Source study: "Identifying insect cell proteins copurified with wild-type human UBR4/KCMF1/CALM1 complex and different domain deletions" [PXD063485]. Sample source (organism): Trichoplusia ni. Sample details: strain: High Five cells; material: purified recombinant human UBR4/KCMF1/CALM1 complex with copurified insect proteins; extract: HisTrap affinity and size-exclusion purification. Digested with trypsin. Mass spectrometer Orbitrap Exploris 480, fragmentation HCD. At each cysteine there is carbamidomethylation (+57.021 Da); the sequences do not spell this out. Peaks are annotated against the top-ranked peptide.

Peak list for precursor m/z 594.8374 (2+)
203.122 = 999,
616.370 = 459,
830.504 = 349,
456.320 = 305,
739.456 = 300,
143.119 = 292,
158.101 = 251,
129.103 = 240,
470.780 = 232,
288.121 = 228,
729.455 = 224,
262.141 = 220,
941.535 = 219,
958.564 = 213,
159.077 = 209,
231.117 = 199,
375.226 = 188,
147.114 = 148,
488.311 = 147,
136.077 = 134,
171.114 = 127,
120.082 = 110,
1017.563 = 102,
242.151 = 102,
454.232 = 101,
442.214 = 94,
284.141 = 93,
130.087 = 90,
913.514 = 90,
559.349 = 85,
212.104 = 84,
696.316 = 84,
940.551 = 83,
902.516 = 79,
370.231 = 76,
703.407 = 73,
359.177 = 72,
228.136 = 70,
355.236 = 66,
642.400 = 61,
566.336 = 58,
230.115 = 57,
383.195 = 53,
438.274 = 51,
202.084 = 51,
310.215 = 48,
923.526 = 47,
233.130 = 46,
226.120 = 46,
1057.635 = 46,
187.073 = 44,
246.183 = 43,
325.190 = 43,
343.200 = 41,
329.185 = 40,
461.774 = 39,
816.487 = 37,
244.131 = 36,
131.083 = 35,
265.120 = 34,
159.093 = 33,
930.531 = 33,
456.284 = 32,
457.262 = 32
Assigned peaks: 147.114 = y1 +K, 262.141 = y2 +D, 375.226 = y3 +L, 488.311 = y4 +L, 559.349 = y5 +A, 616.370 = y6 +G, 729.455 = y7 +I, 830.504 = y8 +T, 958.564 = y9 +Q, 1057.635 = y10 +V, 231.117 = b2 +MV, 359.177 = b3 +Q, 129.103 = y1-H2O, 130.087 = y1-NH3, 244.131 = y2-H2O, 940.551 = y9-H2O, 941.535 = y9-NH3, 470.780 = y9-H2O++, 442.214 = b4-H2O, 203.122 = a2, 143.119 = internal-IG-CO, 171.114 = internal-IG, 212.104 = internal-QT-H2O, 228.136 = internal-VQ, 230.115 = internal-QT, 242.151 = internal-IGA, 325.190 = internal-QTI-H2O, 329.185 = internal-VQT, 343.200 = internal-QTI, 355.236 = internal-IGAL
Matches: {"MVQTIGALLDK": 0.99}
Mass error: +1.6 ppm
Intensity explained: 63%
Cleavages seen: 10 of 10
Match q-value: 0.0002